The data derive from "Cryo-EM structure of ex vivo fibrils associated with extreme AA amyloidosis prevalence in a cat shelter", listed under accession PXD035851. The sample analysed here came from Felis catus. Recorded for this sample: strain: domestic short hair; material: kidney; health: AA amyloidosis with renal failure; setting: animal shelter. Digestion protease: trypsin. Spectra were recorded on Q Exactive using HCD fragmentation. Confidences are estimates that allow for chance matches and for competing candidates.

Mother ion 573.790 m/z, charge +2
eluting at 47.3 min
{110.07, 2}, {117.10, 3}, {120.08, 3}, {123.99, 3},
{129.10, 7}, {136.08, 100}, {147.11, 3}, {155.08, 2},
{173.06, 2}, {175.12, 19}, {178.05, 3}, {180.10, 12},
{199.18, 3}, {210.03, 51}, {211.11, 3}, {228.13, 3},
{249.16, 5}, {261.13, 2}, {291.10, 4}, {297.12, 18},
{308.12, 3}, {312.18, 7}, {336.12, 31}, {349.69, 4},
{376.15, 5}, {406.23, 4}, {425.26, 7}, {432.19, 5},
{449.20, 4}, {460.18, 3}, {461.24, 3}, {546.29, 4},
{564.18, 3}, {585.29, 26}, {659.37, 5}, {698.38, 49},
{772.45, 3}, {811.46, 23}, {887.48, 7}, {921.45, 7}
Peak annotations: 175.12 is y1 +R, 312.18 is y2 +H, 425.26 is y3 +L, 585.29 is y4 +C(cam), 698.38 is y5 +L, 349.69 is y5^2+, 811.46 is y6 +I, 406.23 is y6^2+, 173.06 is b2 +DG, 336.12 is b3 +Y, 449.20 is b4 +I, 308.12 is a3, 110.07 is imm(H), 136.08 is imm(Y)
Match: DGYILC(cam)LHR (confident, 99%)
Bond coverage: 7 of 8
From protein: Lipase A, lysosomal acid type (LIPA, A0ABI7WC50)
Residues: 183-191
Measured neutral mass: 1145.565 Da